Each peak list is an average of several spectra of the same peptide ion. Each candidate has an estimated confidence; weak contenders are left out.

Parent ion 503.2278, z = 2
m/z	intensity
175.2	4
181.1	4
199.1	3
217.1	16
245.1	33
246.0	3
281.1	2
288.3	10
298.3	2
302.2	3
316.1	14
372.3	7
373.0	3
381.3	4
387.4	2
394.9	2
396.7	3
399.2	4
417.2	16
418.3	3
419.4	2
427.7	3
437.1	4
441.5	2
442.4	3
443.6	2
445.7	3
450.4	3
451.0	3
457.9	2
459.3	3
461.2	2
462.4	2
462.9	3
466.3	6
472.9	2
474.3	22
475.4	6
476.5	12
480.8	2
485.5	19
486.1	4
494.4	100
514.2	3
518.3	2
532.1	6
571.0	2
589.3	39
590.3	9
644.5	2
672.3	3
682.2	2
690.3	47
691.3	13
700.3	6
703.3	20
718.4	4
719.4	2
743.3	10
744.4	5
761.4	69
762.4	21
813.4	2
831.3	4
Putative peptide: DEATDGEIR
Confidence: 99%
Lower-ranked matches: none close
Bond coverage: 6 of 8; Protein: UDP-N-acetylmuramoyl-L-alanyl-D-glutamate--2,6-diaminopimelate ligase (murE, P22188); Location: 69-77; Taxon: Escherichia coli
Peak identities: 175.2 is y1, 217.1 is a2, 245.1 is b2, 288.3 is y2, 316.1 is b3, 417.2 is y3 or b4, 474.3 is y4, 475.4 is y4 M+1, 494.4 is parent-H2O^2+, 514.2 is b5-H2O, 532.1 is b5, 589.3 is y5, 590.3 is y5 M+1, 672.3 is y6-H2O, 690.3 is y6, 691.3 is y6 M+1, 700.3 is b7-H2O, 718.4 is b7, 719.4 is b7 M+1, 743.3 is y7-H2O, 761.4 is y7, 762.4 is y7 M+1, 813.4 is b8-H2O, 831.3 is b8

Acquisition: The sample analysed here came from Escherichia coli. For these spectra the fragmentation method was CID. Low-resolution MS/MS; allow 0.5 m/z on fragment masses.